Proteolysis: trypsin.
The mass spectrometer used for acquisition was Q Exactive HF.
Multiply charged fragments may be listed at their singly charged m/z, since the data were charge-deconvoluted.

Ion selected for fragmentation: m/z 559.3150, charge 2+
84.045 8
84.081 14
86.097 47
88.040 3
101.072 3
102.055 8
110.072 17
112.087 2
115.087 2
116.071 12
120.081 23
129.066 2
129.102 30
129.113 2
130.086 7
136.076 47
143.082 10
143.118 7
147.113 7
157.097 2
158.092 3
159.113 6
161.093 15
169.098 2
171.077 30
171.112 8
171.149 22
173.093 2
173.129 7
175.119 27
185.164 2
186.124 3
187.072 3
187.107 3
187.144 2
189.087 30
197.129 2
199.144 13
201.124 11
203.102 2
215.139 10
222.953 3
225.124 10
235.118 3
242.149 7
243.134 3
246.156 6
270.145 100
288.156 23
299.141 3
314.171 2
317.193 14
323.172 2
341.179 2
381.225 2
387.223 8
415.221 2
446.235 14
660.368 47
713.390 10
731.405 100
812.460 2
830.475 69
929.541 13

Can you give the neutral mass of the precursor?
1116.615 Da, i.e. (m/z − 1.00728) × 2.

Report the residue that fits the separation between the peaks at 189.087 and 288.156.
A residue mass of 99.068, that of valine (V), matches the observed gap of 99.069.

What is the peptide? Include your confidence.
  STVVATLEAAR | 99%

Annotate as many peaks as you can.
84.05 (E-H2O immonium), 86.10 (L/I immonium), 102.06 (E immonium), 112.09 (R-NH3 immonium), 115.09 (AA-CO internal), 129.11 (R immonium), 143.08 (AA internal), 143.12 (VA-CO internal), 158.09 (y1-NH3), 161.09 (a2), 171.08 (b2-H2O), 171.11 (VA internal), 171.15 (VV-CO internal), 173.09 (AT internal), 173.13 (TV-CO internal), 175.12 (y1), 187.14 (TL-CO internal), 189.09 (b2), 197.13 (TL-H2O internal), 199.14 (VV internal), 201.12 (TV internal), 215.14 (TL internal), 225.12 (LE-H2O internal), 243.13 (LE internal), 246.16 (y2), 270.15 (b3-H2O), 288.16 (b3), 314.17 (LEA internal), 317.19 (y3), 387.22 (b4), 415.22 (ATLE internal), 446.24 (y4), 660.37 (y6), 713.39 (y7-H2O), 731.41 (y7), 812.46 (y8-H2O), 830.48 (y8), 929.54 (y9)

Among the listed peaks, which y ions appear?
y1, y2, y3, y4, y6, y7, y8 and y9.